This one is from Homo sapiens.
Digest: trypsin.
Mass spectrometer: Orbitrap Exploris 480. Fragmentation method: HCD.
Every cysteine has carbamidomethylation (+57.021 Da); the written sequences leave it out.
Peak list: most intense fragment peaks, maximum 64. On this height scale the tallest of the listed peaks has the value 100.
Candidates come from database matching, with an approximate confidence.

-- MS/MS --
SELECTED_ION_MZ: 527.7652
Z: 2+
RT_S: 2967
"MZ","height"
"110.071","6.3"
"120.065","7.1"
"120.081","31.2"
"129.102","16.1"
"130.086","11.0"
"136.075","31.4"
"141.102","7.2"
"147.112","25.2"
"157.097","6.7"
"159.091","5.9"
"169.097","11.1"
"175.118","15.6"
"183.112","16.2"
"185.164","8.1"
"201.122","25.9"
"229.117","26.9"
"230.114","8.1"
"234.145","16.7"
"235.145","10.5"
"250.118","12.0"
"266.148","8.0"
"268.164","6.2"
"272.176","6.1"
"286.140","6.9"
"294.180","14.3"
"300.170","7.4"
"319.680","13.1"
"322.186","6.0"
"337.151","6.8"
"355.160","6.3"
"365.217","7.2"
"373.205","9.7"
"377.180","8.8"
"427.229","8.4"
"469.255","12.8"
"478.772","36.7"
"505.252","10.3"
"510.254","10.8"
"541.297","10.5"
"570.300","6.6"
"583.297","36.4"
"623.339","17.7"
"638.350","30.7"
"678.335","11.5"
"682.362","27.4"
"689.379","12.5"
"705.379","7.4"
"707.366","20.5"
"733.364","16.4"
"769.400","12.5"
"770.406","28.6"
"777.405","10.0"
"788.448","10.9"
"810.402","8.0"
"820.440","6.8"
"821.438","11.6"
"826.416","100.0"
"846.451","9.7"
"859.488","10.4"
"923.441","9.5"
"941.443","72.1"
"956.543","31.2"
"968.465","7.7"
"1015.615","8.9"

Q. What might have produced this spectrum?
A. {"LDGSVNFFR": "90%"}

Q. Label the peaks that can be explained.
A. 826.416: y7+; 941.443: y8+; 583.297: y4+; 120.081: imm(F); 682.362: y5+; 229.117: b2+; 201.122: a2+; 175.118: y1+; 469.255: y3+; 769.400: y6+; 923.441: y8-H2O+; 286.140: b3+; 355.160: b4-H2O+; 322.186: y2+
Likely interfering peptide: YLHVGYIVPPAPEK, charge 3, m/z 528.29; its peaks: 147.112: y1+; 373.205: y3+; 541.297: y5+; 570.300: b5+; 638.350: y6+; 733.364: b6+; 846.451: b7+